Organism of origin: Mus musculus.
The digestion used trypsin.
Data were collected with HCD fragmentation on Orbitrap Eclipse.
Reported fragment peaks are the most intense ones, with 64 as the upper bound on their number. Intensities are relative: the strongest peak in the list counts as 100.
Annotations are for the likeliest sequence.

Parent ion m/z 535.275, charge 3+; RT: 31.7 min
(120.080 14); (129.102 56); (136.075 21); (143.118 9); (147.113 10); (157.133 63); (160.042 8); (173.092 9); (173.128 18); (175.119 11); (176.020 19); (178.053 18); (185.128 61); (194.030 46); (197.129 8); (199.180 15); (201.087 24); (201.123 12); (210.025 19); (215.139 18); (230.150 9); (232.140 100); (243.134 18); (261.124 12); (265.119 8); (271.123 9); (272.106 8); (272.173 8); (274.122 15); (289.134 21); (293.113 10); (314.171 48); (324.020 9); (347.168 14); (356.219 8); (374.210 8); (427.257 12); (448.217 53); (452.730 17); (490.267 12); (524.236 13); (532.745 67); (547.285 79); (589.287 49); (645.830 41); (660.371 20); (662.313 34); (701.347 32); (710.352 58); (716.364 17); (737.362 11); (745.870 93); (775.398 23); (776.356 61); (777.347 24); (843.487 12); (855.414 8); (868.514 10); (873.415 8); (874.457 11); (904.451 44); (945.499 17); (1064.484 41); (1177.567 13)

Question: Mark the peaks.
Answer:
| m/z | ion |
|---|---|
| 175.12 | y1+ |
| 232.14 | y2+ |
| 347.17 | y3+ |
| 448.22 | y4+ |
| 547.29 | y5+ |
| 662.31 | y6+ |
| 776.36 | y7+ |
| 904.45 | y8+ |
| 452.73 | y8++ |
| 1064.48 | y9+ |
| 532.75 | y9++ |
| 1177.57 | y10+ |
| 589.29 | y10++ |
| 645.83 | y11++ |
| 710.35 | y12++ |
| 745.87 | y13++ |
| 185.13 | b2+ |
| 314.17 | b3+ |
| 427.26 | b4+ |
| 524.24 | y9-NH3++ |
| 701.35 | y12-H2O++ |
| 737.36 | y13-NH3++ |
| 157.13 | a2+ |
| 173.09 | internal-AE-CO |
| 173.13 | internal-VT-CO |
| 201.09 | internal-AE |
| 201.12 | internal-VT |
| 215.14 | internal-EL-CO |
| 243.13 | internal-EL |
| 274.12 | internal-LC[Carbamidomethyl] |
| 289.13 | internal-C[Carbamidomethyl]K |
| 356.22 | internal-ELL |

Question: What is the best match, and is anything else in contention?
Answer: IAELLC[Carbamidomethyl]KNDVTDGR
Confidence: near certain